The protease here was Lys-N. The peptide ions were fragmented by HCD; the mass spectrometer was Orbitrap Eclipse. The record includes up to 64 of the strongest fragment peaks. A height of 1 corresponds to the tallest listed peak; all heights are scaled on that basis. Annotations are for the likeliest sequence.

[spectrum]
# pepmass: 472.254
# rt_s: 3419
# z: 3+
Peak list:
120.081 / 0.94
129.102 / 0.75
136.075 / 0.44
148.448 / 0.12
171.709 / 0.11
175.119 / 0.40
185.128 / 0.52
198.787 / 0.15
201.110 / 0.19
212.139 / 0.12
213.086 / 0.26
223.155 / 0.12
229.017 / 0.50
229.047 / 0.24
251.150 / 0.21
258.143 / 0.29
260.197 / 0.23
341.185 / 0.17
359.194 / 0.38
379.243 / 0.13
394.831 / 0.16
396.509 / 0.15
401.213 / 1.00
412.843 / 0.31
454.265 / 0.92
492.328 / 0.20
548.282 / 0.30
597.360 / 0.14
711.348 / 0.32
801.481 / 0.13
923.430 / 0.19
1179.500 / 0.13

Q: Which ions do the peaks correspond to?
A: immonium F 120.081, immonium Y 136.075, y1 175.119, y3(2+) 201.110, int. PD 213.086, int. IH-CO 223.155, int. IH 251.150, b3 379.243, y3 401.213, b4 492.328, y4 548.282, y5 711.348, y7 923.430

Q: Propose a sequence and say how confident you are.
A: KIHIPDYFPER
Reliability: firm